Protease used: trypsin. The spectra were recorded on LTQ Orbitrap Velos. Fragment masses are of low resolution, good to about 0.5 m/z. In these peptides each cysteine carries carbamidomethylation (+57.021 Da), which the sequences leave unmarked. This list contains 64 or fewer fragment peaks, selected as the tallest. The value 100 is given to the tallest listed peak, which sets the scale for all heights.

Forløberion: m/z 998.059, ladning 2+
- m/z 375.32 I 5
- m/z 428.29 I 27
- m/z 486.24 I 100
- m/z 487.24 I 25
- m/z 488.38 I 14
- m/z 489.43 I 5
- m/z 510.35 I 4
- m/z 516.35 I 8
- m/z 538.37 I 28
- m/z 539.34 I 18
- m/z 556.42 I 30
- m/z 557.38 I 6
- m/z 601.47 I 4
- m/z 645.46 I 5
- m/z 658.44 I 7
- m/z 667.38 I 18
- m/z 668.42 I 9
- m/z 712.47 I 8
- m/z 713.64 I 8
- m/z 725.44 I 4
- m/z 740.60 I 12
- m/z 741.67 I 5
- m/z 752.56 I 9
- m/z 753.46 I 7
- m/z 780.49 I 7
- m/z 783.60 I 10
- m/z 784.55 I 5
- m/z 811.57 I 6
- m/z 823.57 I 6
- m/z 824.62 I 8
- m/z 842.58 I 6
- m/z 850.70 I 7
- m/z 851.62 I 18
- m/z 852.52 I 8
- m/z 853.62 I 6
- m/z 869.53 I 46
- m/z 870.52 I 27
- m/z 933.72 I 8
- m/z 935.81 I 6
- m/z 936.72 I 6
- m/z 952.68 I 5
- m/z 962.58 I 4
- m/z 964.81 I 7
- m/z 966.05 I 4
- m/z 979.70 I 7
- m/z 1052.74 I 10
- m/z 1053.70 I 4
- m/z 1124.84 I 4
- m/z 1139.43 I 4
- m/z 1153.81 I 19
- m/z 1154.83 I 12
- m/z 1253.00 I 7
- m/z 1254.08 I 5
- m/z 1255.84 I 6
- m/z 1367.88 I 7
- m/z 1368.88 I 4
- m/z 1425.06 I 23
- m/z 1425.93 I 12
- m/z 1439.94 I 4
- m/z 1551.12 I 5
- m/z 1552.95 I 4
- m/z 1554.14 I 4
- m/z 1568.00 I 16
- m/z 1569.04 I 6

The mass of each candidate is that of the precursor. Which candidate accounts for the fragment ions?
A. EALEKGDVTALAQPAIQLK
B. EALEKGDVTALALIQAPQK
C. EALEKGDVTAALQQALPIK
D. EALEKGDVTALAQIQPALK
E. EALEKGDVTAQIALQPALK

Selected: E, EALEKGDVTAQIALQPALK.

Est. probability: 99%
Assignments: y4 = 428.29; y5 = 556.42; y7 = 740.60; y8 = 853.62; y10 = 1052.74; y11 = 1153.81; y12 = 1253.00; y13 = 1367.88; y14 = 1425.06; y15 = 1552.95; y18++ = 933.72; b8 = 842.58; b12 = 1255.84; b14 = 1439.94; b15 = 1568.00; y5-H2O = 538.37; b7-H2O = 725.44; y5 13C = 557.38; y7 13C = 741.67; y10 13C = 1053.70; y11 13C = 1154.83; y12 13C = 1254.08; y13 13C = 1368.88; y14 13C = 1425.93; y15 13C = 1554.14; b15 13C = 1569.04